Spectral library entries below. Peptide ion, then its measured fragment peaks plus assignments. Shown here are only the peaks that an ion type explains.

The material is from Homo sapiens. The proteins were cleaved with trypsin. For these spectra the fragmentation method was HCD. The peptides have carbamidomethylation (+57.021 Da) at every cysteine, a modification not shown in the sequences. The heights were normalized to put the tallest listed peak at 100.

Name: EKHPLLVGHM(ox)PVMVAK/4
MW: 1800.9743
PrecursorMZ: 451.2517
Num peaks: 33
129.102 53 y1-H2O+
130.086 31 y1-NH3+
147.113 41 y1+
218.150 38 y2+
240.134 22 b2-H2O+
294.156 12 int VGH
317.219 23 y3+
322.693 19 y6++
328.168 21 int PVM
350.711 16 b6-H2O++
364.212 17 y7-CH4SO++
377.193 37 b3-H2O+
395.203 14 b3+
396.210 15 y7++
427.237 16 int PVMV
441.192 13 int VGHM(ox)
446.747 16 prec-H2O++++
448.259 36 y4+
474.246 13 b4-H2O+
493.252 17 y9++
497.286 27 b9-H2O++
510.786 19 y10-CH4SO++
542.784 17 y10++
547.328 13 y5+
567.328 28 y11-CH4SO++
570.804 12 b10-H2O++
587.330 23 b5-H2O+
599.328 24 y11++
644.380 100 y6+
700.414 16 b6-H2O+
727.417 17 y7-CH4SO+
734.384 15 b13-H2O++
791.417 15 y7+
Match confidence: 99%

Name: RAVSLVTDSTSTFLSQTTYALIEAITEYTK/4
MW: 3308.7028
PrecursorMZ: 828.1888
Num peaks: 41
101.072 8 immonium Q
120.081 92 immonium F
136.076 88 immonium Y
147.113 26 y1+
199.181 17 int LI-CO
201.124 20 int SL
215.140 9 int IT
216.097 8 int SQ
227.176 10 int LI
243.134 8 int IE
248.160 23 y2+
313.704 15 b6++
355.224 9 b7-H2O++
411.222 32 y3+
456.253 7 b9-H2O++
506.774 44 b10-H2O++
527.331 41 b5+
540.266 28 y4+
550.289 24 b11-H2O++
600.815 20 b12-H2O++
626.400 59 b6+
641.312 46 y5+
674.348 22 b13-H2O++
754.402 45 y6+
825.437 46 y7+
842.466 27 b8+
911.487 10 b9-H2O+
912.466 16 b9-NH3+
929.502 16 b9+
930.497 17 b9+ 13C
937.460 9 y8-NH3+
954.478 100 y8+
1030.545 22 b10+
1067.563 47 y9+
1180.646 33 y10+
1200.611 18 b12-H2O+
1218.625 17 b12+
1251.671 17 y11+
1365.680 8 b13+
1616.813 10 y14+
2074.073 19 y18-H2O+
Match confidence: 99%